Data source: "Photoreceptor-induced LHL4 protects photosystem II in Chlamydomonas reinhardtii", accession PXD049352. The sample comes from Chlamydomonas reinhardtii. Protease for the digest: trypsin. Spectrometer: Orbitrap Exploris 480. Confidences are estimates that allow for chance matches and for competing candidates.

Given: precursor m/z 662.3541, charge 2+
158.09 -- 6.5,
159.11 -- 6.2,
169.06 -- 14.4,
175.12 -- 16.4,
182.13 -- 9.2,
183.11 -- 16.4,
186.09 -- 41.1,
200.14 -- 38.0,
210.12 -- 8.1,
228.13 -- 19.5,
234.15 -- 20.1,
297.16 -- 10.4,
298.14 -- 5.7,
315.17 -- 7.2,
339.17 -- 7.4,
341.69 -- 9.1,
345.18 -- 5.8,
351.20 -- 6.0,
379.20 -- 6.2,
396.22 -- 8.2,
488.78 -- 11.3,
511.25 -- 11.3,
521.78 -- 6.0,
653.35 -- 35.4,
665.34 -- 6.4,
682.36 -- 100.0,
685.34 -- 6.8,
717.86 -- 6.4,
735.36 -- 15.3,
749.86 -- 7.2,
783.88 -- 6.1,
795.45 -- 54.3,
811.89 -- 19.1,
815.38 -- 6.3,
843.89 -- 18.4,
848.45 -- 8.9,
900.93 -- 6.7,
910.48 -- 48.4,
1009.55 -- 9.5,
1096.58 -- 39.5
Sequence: QVSVDLPD(-h2o)QKGR
Conf.: 0.75
Lower-ranked matches: n/a
Precursor neutral mass: 1322.694 Da
Explained peaks:
158.09	y1-NH3
175.12	y1
200.14	a2
210.12	b2-H2O
228.13	b2
297.16	b3-H2O
298.14	b3-NH3
315.17	b3
341.69	y6++
396.22	b4-H2O
511.25	b5-H2O
653.35	precursor-H2O++
665.34	y6-NH3
682.36	y6
795.45	y7
910.48	y8
1009.55	y9
1096.58	y10